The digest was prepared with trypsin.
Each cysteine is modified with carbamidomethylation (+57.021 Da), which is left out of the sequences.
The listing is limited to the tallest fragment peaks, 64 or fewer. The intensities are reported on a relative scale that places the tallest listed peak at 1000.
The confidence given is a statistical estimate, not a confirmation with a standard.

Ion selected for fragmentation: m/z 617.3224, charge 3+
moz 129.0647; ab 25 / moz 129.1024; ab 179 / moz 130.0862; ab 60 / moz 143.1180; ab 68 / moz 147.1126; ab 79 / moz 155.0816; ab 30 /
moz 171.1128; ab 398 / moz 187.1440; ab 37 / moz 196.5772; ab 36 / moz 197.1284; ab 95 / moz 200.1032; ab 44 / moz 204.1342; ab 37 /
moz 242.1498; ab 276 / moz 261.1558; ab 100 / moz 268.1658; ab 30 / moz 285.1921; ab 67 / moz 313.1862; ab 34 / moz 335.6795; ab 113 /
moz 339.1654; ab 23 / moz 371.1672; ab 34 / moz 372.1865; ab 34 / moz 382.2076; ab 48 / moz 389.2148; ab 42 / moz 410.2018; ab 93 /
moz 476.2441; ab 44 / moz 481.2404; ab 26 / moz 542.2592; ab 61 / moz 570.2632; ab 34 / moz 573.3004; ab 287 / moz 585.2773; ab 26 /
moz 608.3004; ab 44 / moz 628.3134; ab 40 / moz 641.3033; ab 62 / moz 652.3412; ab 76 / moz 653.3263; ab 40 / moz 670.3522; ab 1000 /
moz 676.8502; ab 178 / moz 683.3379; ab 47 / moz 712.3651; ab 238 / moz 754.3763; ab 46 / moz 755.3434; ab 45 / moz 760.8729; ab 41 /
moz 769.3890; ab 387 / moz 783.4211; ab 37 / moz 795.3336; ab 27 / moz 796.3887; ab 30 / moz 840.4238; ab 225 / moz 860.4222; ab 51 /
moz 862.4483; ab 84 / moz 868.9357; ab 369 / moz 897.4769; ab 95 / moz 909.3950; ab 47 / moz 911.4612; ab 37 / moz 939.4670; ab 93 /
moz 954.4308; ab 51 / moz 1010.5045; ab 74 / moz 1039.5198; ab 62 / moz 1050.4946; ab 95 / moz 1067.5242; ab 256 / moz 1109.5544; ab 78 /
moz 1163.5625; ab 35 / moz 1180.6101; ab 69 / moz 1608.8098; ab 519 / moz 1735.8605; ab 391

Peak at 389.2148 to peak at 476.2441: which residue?
Delta = 87.0293; match: serine (S) (residue mass 87.0320).

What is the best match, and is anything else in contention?
LGAANASRPDNLPPSQGGK - 0.99

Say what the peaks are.
147.11 y1
204.13 y2
261.16 y3
389.21 y4
476.24 y5
573.30 y6
670.35 y7
335.68 y7++
897.48 y9
1109.55 y11
676.85 y13++
712.37 y14++
769.39 y15++
1608.81 y16
840.42 y17++
868.94 y18++
171.11 b2
242.15 b3
313.19 b4
1067.52 b11
1180.61 b12
129.10 y1-H2O
130.09 y1-NH3
372.19 y4-NH3
652.34 y7-H2O
653.33 y7-NH3
760.87 y15-NH3++
796.39 y16-NH3++
860.42 y18-NH3++
410.20 b5-NH3
481.24 b6-NH3
1050.49 b11-NH3
143.12 a2
285.19 a4
129.06 int. GA
200.10 int. GAA

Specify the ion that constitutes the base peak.
At m/z 670.3522 the ion is y7, which denotes the last 7 residues (PPSQGGK), charge 1+.